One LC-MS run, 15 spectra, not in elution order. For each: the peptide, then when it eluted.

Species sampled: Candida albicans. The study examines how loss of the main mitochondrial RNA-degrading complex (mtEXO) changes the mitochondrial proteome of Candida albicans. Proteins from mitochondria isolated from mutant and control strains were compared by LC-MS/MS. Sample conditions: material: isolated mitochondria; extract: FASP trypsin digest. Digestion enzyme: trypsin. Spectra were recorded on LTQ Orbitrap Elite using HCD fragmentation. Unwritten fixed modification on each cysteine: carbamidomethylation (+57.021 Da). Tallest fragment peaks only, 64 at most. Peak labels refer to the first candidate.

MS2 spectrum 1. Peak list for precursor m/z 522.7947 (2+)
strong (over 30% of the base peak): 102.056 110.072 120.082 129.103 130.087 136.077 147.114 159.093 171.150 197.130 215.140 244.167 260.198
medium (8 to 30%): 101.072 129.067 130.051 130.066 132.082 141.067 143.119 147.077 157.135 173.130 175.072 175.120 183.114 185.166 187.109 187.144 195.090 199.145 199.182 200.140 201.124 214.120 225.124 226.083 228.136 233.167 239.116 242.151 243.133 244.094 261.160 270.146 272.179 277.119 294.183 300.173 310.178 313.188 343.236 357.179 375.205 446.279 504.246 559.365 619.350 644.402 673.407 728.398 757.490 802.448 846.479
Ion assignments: y1 +K 147.114 | y2 +I 260.198 | y3 +W 446.279 | y4 +L 559.365 | y5 +N 673.407 | y6 +E 802.448 | b2 +EL 243.133 | y1-H2O 129.103 | y1-NH3 130.087 | b2-H2O 225.124 | a1 102.056 | a2 215.140 | int(LEN) 357.179 | imm W 159.093
Rank 1: ELENLWIK - 99%
RT: 95.3 min

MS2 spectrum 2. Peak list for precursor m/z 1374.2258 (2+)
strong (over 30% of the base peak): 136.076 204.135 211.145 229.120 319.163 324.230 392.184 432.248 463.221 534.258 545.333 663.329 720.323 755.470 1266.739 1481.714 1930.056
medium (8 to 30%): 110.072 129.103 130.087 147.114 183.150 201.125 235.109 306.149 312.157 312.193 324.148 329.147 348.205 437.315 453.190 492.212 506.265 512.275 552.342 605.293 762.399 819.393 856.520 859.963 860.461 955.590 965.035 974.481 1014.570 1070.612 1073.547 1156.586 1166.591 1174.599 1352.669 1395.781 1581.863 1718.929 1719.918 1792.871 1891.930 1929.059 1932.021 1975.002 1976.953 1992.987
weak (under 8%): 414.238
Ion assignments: y1 +K 147.114 | y2 +G 204.135 | y3 +D 319.163 | y4 +I 432.248 | y5 +L 545.333 | y7 +PL 755.470 | y8 +T 856.520 | y9 +V 955.590 | y10 +D 1070.612 | y12 +PV 1266.739 | y13 +E 1395.781 | y14 +W 1581.863 | y15 +H 1718.929 | y15^2 859.963 | y17 +PI 1929.059 | y17^2 965.035 | y18^2 +V 1014.570 | b2 +DI 229.120 | b3 +Y 392.184 | b4 +A 463.221 | b5 +A 534.258 | b6 +A 605.293 | b7 +D 720.323 | b8 +V 819.393 | b11 +PIH 1166.591 | b12 +W 1352.669 | b13 +E 1481.714 | b16 +PVD 1792.871 | b17 +V 1891.930 | b18 +T 1992.987 | y1-H2O 129.103 | y1-NH3 130.087 | y4-H2O 414.238 | a2 201.125 | a5 506.265 | int(PI-CO) 183.150 | int(PI) 211.145 | int(YA) 235.109 | int(YAA) 306.149 | int(DVP) 312.157 | int(TPL) 312.193 | int(HW) 324.148 | int(PLL) 324.230 | int(AAAD) 329.147 | int(PIH) 348.205 | int(PLLI) 437.315 | int(HWE) 453.190 | int(PVDVT) 512.275 | int(PLLID) 552.342 | int(PIHWE) 663.329 | imm H 110.072 | imm Y 136.076 | y15^2 13C 860.461 | y15 13C 1719.918 | y17 13C 1930.056
Rank 1: DIYAAADVPIHWEPVDVTPLLIDGK - 99%
RT: 157.4 min

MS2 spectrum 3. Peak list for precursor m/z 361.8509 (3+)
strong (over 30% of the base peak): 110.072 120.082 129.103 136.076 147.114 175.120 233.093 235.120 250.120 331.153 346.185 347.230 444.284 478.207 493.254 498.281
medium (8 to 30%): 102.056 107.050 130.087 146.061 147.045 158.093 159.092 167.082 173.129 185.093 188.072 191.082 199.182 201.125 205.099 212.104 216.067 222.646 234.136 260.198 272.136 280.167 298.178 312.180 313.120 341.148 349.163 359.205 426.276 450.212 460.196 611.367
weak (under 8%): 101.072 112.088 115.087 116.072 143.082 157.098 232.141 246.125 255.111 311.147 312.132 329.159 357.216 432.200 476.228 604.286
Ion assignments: y1 +R 175.120 | y3 +GN 346.185 | y4 +F 493.254 | b2 +HP 235.120 | b3 +N 349.163 | b4 +E 478.207 | y1-NH3 158.093 | y2-NH3 272.136 | y3-NH3 329.159 | y4-NH3 476.228 | b3-H2O 331.153 | b4-H2O 460.196 | a4 450.212 | int(PNE) 341.148 | imm E 102.056 | imm H 110.072 | imm R-NH3 112.088 | imm F 120.082
Rank 1: HPNEIFGNR - 99%
RT: 34.3 min

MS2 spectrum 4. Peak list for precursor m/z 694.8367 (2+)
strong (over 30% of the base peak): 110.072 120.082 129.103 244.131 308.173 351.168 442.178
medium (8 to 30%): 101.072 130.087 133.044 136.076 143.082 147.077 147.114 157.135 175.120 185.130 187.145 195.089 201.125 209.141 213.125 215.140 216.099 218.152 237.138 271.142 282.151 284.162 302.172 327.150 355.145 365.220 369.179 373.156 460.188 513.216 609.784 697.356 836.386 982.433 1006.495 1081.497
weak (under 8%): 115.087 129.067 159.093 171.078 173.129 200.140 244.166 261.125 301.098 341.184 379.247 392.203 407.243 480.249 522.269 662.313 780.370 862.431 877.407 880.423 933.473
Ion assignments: y1 +K 147.114 | y2 +A 218.152 | y3 +F 365.220 | y4 +D 480.249 | y6 +WN 780.370 | y8 +SD 982.433 | y9 +V 1081.497 | y10^2 +H 609.784 | b3 +LGH 308.173 | b4 +V 407.243 | y1-H2O 129.103 | y1-NH3 130.087 | y2-H2O 200.140 | y2-NH3 201.125 | a4 379.247 | imm H 110.072 | imm F 120.082 | imm W 159.093
Rank 1: LGHVSDWNDFAK - 99%
RT: 70.6 min

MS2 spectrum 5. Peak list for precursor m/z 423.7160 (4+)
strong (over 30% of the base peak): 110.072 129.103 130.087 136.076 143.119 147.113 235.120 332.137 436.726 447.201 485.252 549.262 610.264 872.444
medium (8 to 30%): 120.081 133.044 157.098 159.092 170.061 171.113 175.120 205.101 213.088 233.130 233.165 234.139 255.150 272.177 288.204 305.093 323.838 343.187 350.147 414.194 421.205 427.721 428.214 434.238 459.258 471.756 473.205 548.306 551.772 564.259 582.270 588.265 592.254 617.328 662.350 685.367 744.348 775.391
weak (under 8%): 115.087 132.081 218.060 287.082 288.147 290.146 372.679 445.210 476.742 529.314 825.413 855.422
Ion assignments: y1 +K 147.113 | y5 459.258 | y7 +CR 775.391 | y8 +P 872.444 | y8^2 436.726 | y9^2 +P 485.252 | y9^3 323.838 | b2 +HP 235.120 | b3 +D 350.147 | b4 +P 447.201 | b5 +Y 610.264 | y1-H2O 129.103 | y1-NH3 130.087 | y8-NH3 855.422 | y8-H2O^2 427.721 | y8-NH3^2 428.214 | y9-NH3^2 476.742 | b3-H2O 332.137 | b5-H2O 592.254 | a5 582.270 | int(PD) 213.088 | int(PCR) 414.194 | int(PDPY) 473.205 | imm H 110.072 | imm C(cam) 133.044 | imm Y 136.076
Rank 1: HPDPYIPPCRPGGTK - 99%
RT: 35.9 min

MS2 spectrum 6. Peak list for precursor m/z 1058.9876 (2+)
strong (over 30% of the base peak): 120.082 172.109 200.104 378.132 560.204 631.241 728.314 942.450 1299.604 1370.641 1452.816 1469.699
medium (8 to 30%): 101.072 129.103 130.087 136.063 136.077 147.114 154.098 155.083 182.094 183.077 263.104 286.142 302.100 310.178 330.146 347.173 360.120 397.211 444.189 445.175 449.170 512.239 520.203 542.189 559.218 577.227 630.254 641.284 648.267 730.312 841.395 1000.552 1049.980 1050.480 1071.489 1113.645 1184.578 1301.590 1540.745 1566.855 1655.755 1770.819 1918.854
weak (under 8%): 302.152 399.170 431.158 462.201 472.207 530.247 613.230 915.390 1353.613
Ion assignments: y1 +K 147.114 | y2 +Y 310.178 | y3 +S 397.211 | y4 +D 512.239 | y5 +E 641.284 | y6 +S 728.314 | y7 +L 841.395 | y8 +T 942.450 | y9 +E 1071.489 | y10 +L 1184.578 | y11 +D 1299.604 | y12 +A 1370.641 | y13 +V 1469.699 | y14 +A 1540.745 | y16 +DD 1770.819 | b2 +QA 200.104 | b3 +F 347.173 | b4 +D 462.201 | b5 +D 577.227 | b6 +A 648.267 | y1-H2O 129.103 | y1-NH3 130.087 | y12-NH3 1353.613 | b2-H2O 182.094 | b2-NH3 183.077 | b3-NH3 330.146 | b4-H2O 444.189 | b4-NH3 445.175 | b5-H2O 559.218 | b5-NH3 560.204 | b6-H2O 630.254 | b6-NH3 631.241 | b7-NH3 730.312 | b9-H2O 915.390 | a1 101.072 | a2 172.109 | p-H2O^2 1049.980 | p-NH3^2 1050.480 | int(FD) 263.104 | int(DAV) 286.142 | int(DDA) 302.100 | int(FDD) 378.132 | int(AFDD) 449.170 | imm F 120.082 | imm Y 136.077
Rank 1: QAFDDAVADLETLSEDSYK - 99%
RT: 147.4 min

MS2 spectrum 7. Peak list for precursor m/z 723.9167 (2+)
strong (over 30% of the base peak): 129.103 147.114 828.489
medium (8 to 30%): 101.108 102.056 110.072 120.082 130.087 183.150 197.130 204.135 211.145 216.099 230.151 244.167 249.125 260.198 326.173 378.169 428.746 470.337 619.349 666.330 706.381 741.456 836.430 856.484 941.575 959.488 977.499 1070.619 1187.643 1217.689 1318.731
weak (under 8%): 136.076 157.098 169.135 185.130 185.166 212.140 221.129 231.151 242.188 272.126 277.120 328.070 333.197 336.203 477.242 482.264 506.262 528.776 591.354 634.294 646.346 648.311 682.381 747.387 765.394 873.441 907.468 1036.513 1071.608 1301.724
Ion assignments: y1 +K 147.114 | y2 +I 260.198 | y4 +PI 470.337 | y7 +PSS 741.456 | y8 +S 828.489 | y9 +I 941.575 | y10 +E 1070.619 | y11 +F 1217.689 | y12 +T 1318.731 | b2 +KT 230.151 | b4 +FE 506.262 | b5 +I 619.349 | b6 +S 706.381 | b9 +PSS 977.499 | b11 +PI 1187.643 | y1-H2O 129.103 | y1-NH3 130.087 | y2-H2O 242.188 | b2-H2O 212.140 | b8-NH3 873.441 | b9-H2O 959.488 | b10-H2O^2 528.776 | a1 101.108 | a5 591.354 | int(PI-CO) 183.150 | int(PI) 211.145 | int(TF-CO) 221.129 | int(TF) 249.125 | int(SPS) 272.126 | int(FE) 277.120 | int(TFE) 378.169 | int(PSSPI) 482.264 | imm E 102.056 | imm F 120.082
Rank 1: KTFEISPSSPIIK - 99%
Likely also present: VVHGGESVAAEPVLKEDTGSAPIDVSTPK [z=4] - y2 244.167 | b3 336.203 | y6 646.346 | b7 666.330 | b8 765.394 | b9 836.430 | y8 856.484 | b10 907.468 | b11 1036.513
RT: 71.9 min

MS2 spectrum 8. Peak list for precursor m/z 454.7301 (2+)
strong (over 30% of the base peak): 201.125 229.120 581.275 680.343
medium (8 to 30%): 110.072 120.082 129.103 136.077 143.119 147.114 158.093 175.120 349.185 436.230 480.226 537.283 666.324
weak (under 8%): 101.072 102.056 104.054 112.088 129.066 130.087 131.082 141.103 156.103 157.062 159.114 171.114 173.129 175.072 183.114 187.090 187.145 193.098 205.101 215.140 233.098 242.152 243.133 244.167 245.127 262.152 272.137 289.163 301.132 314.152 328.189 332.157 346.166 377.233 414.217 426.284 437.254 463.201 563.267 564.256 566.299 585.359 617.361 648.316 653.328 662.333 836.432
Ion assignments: y1 +R 175.120 | y2 +S 262.152 | y3 +S 349.185 | y4 +M 480.226 | y5 +T 581.275 | y6 +V 680.343 | b2 +DL 229.120 | b3 +V 328.189 | y1-NH3 158.093 | y2-NH3 245.127 | y3-NH3 332.157 | y4-NH3 463.201 | y5-H2O 563.267 | y6-H2O 662.333 | a2 201.125 | int(SS-H2O) 157.062 | int(SS) 175.072 | int(TM-CO) 205.101 | int(TM) 233.098 | imm M 104.054 | imm R-NH3 112.088
Rank 1: DLVTMSSR - 99%
Likely also present: AHHYSLSEYVR [z=3] - b3 346.166 | y3 437.254 | y4 566.299 | y5 653.328
RT: 46.1 min

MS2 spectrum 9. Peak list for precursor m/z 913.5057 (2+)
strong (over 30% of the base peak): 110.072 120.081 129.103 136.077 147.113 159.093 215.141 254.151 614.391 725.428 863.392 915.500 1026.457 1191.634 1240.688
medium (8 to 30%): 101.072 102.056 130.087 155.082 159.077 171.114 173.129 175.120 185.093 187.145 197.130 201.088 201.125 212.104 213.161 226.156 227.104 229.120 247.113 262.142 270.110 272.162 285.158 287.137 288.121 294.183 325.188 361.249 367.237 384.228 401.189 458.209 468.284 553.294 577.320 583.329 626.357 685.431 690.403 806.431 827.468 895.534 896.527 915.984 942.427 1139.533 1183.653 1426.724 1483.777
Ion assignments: y1 +K 147.113 | y2 +D 262.142 | y5 +TTL 577.320 | y6 +L 690.403 | y7 +H 827.468 | y11 1183.653 | y12 +G 1240.688 | y14 +GW 1483.777 | y16^2 +GA 806.431 | b2 +IT 215.141 | b3 +G 272.162 | y1-H2O 129.103 | y1-NH3 130.087 | y11-H2O^2 583.329 | b2-H2O 197.130 | b3-H2O 254.151 | b4-H2O 325.188 | a2 187.145 | int(TGAG) 287.137 | imm H 110.072 | imm W 159.093
Rank 1: ITGAGWGGSIVHLTTLDK - 90%
Likely also present: AESITSVLYPNDNFEK [z=2] - b2 201.088 | b3 288.121 | y7 863.392 | y8 1026.457 | y9 1139.533
RT: 105.9 min

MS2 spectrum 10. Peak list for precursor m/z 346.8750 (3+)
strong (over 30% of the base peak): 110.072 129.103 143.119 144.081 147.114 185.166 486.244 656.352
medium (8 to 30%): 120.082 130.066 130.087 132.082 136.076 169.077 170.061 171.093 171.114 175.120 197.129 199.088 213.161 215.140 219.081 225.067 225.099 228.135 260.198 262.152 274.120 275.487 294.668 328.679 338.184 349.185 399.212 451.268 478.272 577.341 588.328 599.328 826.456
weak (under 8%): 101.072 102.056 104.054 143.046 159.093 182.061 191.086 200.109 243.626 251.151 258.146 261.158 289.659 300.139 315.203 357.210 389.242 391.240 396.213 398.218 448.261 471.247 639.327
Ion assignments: y1 +R 175.120 | y2 +S 262.152 | y3 +H 399.212 | y3^2 200.109 | y4 +S 486.244 | y4^2 243.626 | y5 +L 599.328 | y6 +G 656.352 | y6^2 328.679 | y8 +GI 826.456 | b2 +VI 213.161 | y6-NH3 639.327 | a2 185.166 | int(GIG) 228.135 | int(GLS) 258.146 | int(LSH) 338.184 | imm H 110.072
Rank 1: VIGIGLSHSR - 99%
RT: 43.3 min

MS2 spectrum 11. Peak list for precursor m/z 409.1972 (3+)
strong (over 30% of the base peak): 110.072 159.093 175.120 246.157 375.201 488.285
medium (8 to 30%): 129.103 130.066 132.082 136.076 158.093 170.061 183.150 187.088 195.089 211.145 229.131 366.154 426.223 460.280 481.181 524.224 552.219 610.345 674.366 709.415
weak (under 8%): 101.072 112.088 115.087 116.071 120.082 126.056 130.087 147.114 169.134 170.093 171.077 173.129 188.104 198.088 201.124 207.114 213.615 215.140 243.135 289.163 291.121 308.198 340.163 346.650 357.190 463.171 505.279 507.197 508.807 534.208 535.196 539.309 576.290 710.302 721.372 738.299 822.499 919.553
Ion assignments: y1 +R 175.120 | y2 +A 246.157 | y3 +E 375.201 | y3^2 188.104 | y4 +L 488.285 | y5 +W 674.366 | b2 +HG 195.089 | b4 +NG 366.154 | b5 +D 481.181 | b6 +A 552.219 | b7 +W 738.299 | y1-NH3 158.093 | y2-NH3 229.131 | y3-H2O 357.190 | b3-H2O 291.121 | b5-H2O 463.171 | b6-H2O 534.208 | b6-NH3 535.196 | a6 524.224 | a7 710.302 | int(LE-CO) 215.140 | int(LE) 243.135 | imm H 110.072 | imm R-NH3 112.088 | imm W 159.093
Rank 1: HGNGDAWLEAR - 99%
RT: 43.2 min

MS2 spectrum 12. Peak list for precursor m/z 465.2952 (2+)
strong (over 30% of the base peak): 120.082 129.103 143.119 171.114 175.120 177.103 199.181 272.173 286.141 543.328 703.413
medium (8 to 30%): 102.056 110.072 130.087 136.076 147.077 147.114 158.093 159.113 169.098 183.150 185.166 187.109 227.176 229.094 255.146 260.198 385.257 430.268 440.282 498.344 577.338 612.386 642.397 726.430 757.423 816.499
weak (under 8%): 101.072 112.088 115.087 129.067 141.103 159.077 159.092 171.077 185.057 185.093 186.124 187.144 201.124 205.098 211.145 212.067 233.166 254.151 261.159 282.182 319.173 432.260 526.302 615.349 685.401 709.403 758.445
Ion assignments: y1 +R 175.120 | y3 +GS 319.173 | y4 +L 432.260 | y7 +GTL 703.413 | y8 +I 816.499 | b2 +II 227.176 | y1-NH3 158.093 | y7-H2O 685.401 | a2 199.181 | imm R-NH3 112.088
Rank 1: IIGTLLGSR - 99%
Likely also present: GIDVPALSR [z=2] - b2 171.114 | b3 286.141 | y5 543.328 | y6 642.397 | y7 757.423
RT: 70.3 min

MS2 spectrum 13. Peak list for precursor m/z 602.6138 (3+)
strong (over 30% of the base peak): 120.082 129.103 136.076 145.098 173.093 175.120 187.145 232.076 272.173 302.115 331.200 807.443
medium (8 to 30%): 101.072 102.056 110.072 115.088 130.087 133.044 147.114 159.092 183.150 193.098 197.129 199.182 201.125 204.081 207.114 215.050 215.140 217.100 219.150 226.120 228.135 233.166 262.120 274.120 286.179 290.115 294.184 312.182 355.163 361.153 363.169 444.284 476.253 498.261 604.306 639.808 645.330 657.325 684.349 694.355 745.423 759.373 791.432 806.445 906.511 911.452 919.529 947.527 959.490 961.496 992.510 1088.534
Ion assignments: y1 +R 175.120 | y2 +H 312.182 | y3 +W 498.261 | y4 +F 645.330 | y5 +N 759.373 | y7 +SI 959.490 | y8 +E 1088.534 | y10^2 +PQ 657.325 | b2 +AC 232.076 | a2 204.081 | int(PQE) 355.163 | imm Q 101.072 | imm E 102.056 | imm H 110.072 | imm F 120.082 | imm C(cam) 133.044 | imm W 159.092
Rank 1: ACFNPQESINFWHR - 99%
Likely also present: TAIITFNIPSK [z=2] - y1 147.114 | b2 173.093 | b3 286.179 | y3 331.200 | y4 444.284 | y7 806.445 | y8 919.529
RT: 99.3 min

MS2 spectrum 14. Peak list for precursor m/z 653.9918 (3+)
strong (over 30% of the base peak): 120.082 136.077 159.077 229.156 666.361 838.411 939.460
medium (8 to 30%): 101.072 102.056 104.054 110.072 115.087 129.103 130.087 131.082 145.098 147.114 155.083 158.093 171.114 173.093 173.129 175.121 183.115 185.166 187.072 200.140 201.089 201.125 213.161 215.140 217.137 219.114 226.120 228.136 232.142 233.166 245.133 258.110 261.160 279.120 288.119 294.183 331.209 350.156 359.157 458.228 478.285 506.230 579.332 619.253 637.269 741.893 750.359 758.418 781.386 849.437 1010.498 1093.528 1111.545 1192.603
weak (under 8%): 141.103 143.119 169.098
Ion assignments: y1 +R 175.121 | y2 +G 232.142 | y3 +V 331.209 | y4 +F 478.285 | y5 +T 579.332 | y6 +S 666.361 | y7 +D 781.386 | y8 +G 838.411 | y9 +T 939.460 | y10 +A 1010.498 | y11 +T 1111.545 | b2 +TG 159.077 | b3 +E 288.119 | b4 +A 359.157 | b5 +F 506.230 | b6 +M 637.269 | b7 +I 750.359 | b8 +V 849.437 | y1-NH3 158.093 | y11-H2O 1093.528 | y12-H2O 1192.603 | b6-H2O 619.253 | a2 131.082 | int(TA-CO) 145.098 | int(TA-H2O) 155.083 | int(TA) 173.093 | int(VT-CO) 173.129 | int(VT-H2O) 183.115 | int(IV-CO) 185.166 | int(GE) 187.072 | int(EA) 201.089 | int(VT) 201.125 | int(IV) 213.161 | int(MI-CO) 217.137 | int(AF) 219.114 | int(MI) 245.133 | int(GEA) 258.110 | int(FM) 279.120 | int(AFM) 350.156 | imm E 102.056 | imm M 104.054 | imm F 120.082
Rank 1: TGEAFMIVTATGDSTFVGR - 99%
RT: 158.8 min

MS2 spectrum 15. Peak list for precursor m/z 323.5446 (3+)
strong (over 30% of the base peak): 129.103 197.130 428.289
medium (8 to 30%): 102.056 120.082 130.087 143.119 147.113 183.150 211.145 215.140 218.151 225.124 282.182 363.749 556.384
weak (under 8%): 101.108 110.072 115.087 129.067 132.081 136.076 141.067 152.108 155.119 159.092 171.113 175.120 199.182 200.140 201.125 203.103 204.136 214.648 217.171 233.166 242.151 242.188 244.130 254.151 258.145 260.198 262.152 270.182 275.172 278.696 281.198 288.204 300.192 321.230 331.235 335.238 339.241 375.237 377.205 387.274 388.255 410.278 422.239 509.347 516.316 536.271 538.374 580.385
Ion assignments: y1 +K 147.113 | y2 +A 218.151 | y3 +L 331.235 | y4 +P 428.289 | y4^2 214.648 | y5 +K 556.384 | y5^2 278.696 | y6^2 +L 335.238 | y7^2 +G 363.749 | y1-H2O 129.103 | y1-NH3 130.087 | y2-H2O 200.140 | y2-NH3 201.125 | y4-H2O 410.278 | y5-NH3^2 270.182 | b2-H2O 225.124 | a1 102.056 | a2 215.140 | int(PLA) 282.182 | int(LKP) 339.241 | imm K 101.108
Rank 1: ELGLKPLAK - 99%
RT: 48.3 min